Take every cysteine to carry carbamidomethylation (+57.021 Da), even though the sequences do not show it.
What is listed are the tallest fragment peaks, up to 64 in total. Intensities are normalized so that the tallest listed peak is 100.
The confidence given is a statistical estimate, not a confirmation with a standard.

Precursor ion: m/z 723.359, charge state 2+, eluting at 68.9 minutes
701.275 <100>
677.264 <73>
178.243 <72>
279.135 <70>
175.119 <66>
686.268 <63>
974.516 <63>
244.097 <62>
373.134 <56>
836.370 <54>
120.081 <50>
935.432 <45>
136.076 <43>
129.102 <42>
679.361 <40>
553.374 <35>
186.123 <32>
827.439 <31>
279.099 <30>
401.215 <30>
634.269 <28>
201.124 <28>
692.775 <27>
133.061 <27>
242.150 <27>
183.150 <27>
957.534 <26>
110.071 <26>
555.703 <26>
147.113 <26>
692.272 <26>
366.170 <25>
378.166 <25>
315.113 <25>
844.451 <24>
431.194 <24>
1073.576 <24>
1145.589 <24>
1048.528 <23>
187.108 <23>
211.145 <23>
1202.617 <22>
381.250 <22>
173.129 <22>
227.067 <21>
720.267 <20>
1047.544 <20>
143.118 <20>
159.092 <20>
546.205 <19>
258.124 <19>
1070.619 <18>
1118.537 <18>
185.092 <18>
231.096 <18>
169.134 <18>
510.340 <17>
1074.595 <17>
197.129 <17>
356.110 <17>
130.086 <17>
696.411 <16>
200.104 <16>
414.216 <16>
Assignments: 147.113 y1 +K, 510.340 y4 +HLL, 696.411 y6 +AD, 827.439 y7 +M, 974.516 y8 +F, 1073.576 y9 +V, 1202.617 y10 +E, 244.097 b2 +DQ, 373.134 b3 +E, 129.102 y1-18, 130.086 y1-17, 227.067 b2-17, 356.110 b3-17, 110.071 immonium H, 120.081 immonium F
ID: DQEVFMADHLLK
How sure: 0.99
Lower-ranked matches: none
Chemical formula: C64H100N16O20S | Theoretical neutral mass: 1444.7021 Da | Backbone bonds with an ion: 7 of 11 | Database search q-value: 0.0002

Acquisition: Organism: Moorella thermoacetica ATCC 39073. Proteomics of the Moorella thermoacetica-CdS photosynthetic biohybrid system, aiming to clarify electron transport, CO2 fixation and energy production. Conditions of this sample: strain: ATCC 39073. Digestion: trypsin. Instrument used: Orbitrap Fusion Lumos. Fragmentation used: HCD.